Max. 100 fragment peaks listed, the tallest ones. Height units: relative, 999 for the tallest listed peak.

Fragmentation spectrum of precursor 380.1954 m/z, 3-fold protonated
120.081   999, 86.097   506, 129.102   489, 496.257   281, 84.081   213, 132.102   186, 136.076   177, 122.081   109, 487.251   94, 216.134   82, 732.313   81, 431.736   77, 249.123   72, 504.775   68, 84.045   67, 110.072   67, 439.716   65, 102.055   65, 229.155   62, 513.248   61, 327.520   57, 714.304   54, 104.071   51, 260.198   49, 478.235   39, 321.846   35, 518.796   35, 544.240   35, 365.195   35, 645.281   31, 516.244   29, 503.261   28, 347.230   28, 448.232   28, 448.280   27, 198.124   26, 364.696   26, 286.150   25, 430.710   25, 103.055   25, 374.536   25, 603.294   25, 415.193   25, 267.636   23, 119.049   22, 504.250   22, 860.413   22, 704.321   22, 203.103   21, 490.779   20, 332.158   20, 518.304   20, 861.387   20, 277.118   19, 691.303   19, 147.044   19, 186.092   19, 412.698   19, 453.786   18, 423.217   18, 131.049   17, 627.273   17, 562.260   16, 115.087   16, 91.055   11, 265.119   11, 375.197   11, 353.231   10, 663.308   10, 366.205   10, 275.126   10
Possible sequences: {"FEREETSKL": 0.99}
Modifications: none
Molecular formula: C49H79N13O18
Matched intensity: 59%
Bonds covered: 7 of 8
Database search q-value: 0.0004
Observed mass: 1137.564 Da
Explained peaks: 84.045 (imm E-H2O); 84.081 (imm K-NH3); 86.097 (imm L/I); 102.055 (imm E); 120.081 (imm F); 132.102 (y_1); 198.124 (SK-H2O internal); 216.134 (SK internal); 249.123 (a_2); 260.198 (y_2); 277.118 (b_2); 286.150 (ER internal); 347.230 (y_3); 415.193 (ERE internal); 423.217 (y_7-NH3++); 431.736 (y_7++); 448.280 (y_4); 487.251 (y_8-H2O++); 496.257 (y_8++); 504.250 (b_8++); 516.244 (REET internal); 544.240 (EREE internal); 562.260 (b_4); 663.308 (a_5); 691.303 (b_5); 861.387 (b_7-H2O)

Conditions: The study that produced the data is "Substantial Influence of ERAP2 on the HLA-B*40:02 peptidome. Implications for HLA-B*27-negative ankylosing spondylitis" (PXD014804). Sampled organism(s): Homo sapiens. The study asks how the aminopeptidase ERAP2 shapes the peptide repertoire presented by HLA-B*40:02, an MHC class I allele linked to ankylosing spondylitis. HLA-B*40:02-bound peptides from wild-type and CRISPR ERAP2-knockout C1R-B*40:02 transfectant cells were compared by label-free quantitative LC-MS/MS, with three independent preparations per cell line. Sample conditions: strain: HMy2.C1R transfected with HLA-B*40:02; material: B lymphoblastoid cells; extract: HLA class I-bound peptides (W6/32 immunoaffinity, acid elution). No enzymatic digestion preceded the measurement of these peptides. The instrument was Q Exactive, and the fragmentation method was HCD.